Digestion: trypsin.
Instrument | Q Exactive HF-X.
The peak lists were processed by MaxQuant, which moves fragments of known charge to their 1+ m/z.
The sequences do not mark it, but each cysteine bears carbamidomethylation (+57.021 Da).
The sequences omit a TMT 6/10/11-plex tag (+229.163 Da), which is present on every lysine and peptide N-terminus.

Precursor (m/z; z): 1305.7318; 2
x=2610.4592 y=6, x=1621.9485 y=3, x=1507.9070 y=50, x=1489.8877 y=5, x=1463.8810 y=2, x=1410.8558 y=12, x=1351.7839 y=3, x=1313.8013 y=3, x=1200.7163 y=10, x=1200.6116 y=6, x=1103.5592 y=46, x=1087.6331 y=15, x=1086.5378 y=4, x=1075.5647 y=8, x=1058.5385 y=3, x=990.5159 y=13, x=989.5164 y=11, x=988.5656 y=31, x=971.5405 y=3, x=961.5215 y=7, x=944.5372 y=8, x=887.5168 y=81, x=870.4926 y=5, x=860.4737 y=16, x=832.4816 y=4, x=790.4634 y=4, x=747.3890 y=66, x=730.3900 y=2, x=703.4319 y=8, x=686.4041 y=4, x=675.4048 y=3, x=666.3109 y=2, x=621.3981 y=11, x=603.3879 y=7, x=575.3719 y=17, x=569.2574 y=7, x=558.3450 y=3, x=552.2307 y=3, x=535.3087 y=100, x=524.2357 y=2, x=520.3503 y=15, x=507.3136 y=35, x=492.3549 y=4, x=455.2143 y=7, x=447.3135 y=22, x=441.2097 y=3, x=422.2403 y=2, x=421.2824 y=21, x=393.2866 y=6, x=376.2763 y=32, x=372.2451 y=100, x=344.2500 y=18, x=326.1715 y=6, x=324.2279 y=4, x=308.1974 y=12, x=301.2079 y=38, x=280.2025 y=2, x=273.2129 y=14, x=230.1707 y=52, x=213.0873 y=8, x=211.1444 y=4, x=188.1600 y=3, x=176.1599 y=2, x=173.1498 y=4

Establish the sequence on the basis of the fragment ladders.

With a charge of 2+, the precursor at m/z 1305.7318 amounts to 2609.449 Da as a neutral molecule.

The y series is read from the C-terminus and starts from water plus a proton (19.018):
y1 376.2763: +357.2585 = K(+229.16)
y2 447.3135: +71.0372 = A
y3 575.3719: +128.0584 = Q
y4 703.4319: +128.0600 = Q
y5 790.4634: +87.0315 = S
y6 887.5168: +97.0534 = P
y7 988.5656: +101.0488 = T
y8 1087.6331: +99.0675 = V
y9 1200.7163: +113.0832 = L/I
y10 1313.8013: +113.0850 = L/I
y11 1410.8558: +97.0545 = P
y12 1507.9070: +97.0512 = P
y13 1621.9485: +114.0415 = N
The gap from the last y ion to the whole peptide (MH+) is 988.51, which corresponds to an unresolved gap

b ladder, read from the N-terminal end, beginning with a proton (1.007):
b1 301.2079: +300.2006 = A with the terminal +229.16
b2 372.2451: +71.0372 = A
b3 535.3087: +163.0636 = Y
b5 747.3890: +212.0803 = a gap consistent with D + P
b6 860.4737: +113.0847 = L/I
b7 989.5164: +129.0427 = E
b8 1103.5592: +114.0428 = N
b9 1200.6116: +97.0524 = P

Partial sequence: AAY[gap 212.0803]LENPPLLVTPSQQAK. Each L may be isoleucine.

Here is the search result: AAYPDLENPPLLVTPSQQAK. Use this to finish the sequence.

- PD: calculated 212.080, observed 212.0803
Total: 2609.447 Da calculated, 2609.449 Da from the precursor.

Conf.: 0.99
Ion assignments: 376.2763 y1 | 447.3135 y2 | 575.3719 y3 | 703.4319 y4 | 790.4634 y5 | 887.5168 y6 | 988.5656 y7 | 1087.6331 y8 | 1200.7163 y9 | 1313.8013 y10 | 1410.8558 y11 | 1507.9070 y12 | 1621.9485 y13 | 301.2079 b1 | 372.2451 b2 | 535.3087 b3 | 747.3890 b5 | 860.4737 b6 | 989.5164 b7 | 1103.5592 b8 | 1200.6116 b9 | 558.3450 y3-17 | 686.4041 y4-17 | 870.4926 y6-17 | 971.5405 y7-17 | 1489.8877 y12-18 | 1086.5378 b8-17 | 273.2129 a1 | 344.2500 a2 | 507.3136 a3 | 832.4816 a6 | 961.5215 a7 | 1075.5647 a8 | 2610.4592 prec | 211.1444 int. PL | 213.0873 int. PD | 308.1974 int. PPL | 324.2279 int. PLL | 326.1715 int. PDL | 421.2824 int. PPLL | 422.2403 int. NPPL | 441.2097 int. PSQQ | 455.2143 int. PDLE | 520.3503 int. PPLLV | 569.2574 int. PDLEN | 621.3981 int. PPLLVT | 666.3109 int. PDLENP | 230.1707 whole tag | 990.5159 b7 13C